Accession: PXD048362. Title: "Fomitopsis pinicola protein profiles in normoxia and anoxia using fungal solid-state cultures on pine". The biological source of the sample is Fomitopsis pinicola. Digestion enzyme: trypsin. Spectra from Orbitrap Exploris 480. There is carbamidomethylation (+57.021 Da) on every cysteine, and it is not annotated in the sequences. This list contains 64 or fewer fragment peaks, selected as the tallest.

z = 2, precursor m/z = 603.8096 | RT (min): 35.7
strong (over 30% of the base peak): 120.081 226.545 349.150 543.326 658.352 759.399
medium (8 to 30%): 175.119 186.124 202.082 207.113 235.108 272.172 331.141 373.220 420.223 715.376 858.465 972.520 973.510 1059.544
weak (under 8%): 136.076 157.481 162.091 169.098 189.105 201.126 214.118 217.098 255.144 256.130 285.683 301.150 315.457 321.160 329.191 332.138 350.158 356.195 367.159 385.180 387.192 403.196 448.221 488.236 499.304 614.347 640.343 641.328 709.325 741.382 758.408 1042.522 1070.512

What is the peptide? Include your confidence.
FSNVTN[+0.9840]GITPR
Confidence in the match: 99%

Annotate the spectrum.
immonium F = 120.08; y1 = 175.12; int NV-CO = 186.12; int VT = 201.13; int SN = 202.08; a2 = 207.11; int NV = 214.12; b2-H2O = 217.10; b2 = 235.11; y2-NH3 = 255.14; y2 = 272.17; int SNV = 301.15; a3 = 321.16; b3-H2O = 331.14; b3 = 349.15; y3-NH3 = 356.20; y3 = 373.22; a4 = 420.22; b4 = 448.22; y5 = 543.33; y6-H2O = 640.34; y6-NH3 = 641.33; y6 = 658.35; y7-H2O = 741.38; y7 = 759.40; y8 = 858.47; y9 = 972.52; y10-NH3 = 1042.52; y10 = 1059.54

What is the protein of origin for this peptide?
Alpha-1,4 glucan phosphorylase (DAEQUDRAFT_717076, A0A165M194, Daedalea quercina), residues 507 to 517; the same sequence is also encoded elsewhere (other genes: 1).

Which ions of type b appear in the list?
b2, b3 and b4.